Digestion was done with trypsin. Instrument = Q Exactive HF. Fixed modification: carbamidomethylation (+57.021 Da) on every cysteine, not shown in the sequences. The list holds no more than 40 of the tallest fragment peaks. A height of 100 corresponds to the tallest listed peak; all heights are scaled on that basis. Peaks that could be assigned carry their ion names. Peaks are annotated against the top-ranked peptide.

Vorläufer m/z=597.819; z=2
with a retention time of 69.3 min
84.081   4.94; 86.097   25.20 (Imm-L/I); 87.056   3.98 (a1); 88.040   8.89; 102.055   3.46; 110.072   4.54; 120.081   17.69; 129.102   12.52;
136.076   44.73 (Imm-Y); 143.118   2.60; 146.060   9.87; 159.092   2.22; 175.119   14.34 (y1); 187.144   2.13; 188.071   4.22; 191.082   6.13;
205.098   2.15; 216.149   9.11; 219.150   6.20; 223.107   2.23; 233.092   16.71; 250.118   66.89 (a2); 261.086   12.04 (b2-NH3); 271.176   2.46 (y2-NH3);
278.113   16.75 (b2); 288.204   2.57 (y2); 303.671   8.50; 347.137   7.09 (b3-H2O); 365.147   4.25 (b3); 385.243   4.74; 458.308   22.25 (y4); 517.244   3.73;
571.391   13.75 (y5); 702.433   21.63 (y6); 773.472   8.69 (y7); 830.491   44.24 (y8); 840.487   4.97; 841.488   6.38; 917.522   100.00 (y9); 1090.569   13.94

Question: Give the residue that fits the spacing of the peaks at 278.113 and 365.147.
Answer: The residue matching the gap of 87.034 is serine (S), residue mass 87.032.

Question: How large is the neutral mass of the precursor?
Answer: Subtract 1.00728 from the m/z and multiply the result by 2: 1193.623 Da.

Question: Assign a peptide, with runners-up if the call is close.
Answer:
#1 NYSGAMIGILR: firm, 99%

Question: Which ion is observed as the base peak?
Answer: m/z 917.522 is y9: the last 9 residues (SGAMIGILR), charge 1+.

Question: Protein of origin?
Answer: DUF3592 domain-containing protein (IGS65_003265, A0AAX1K490), residues 133 to 143.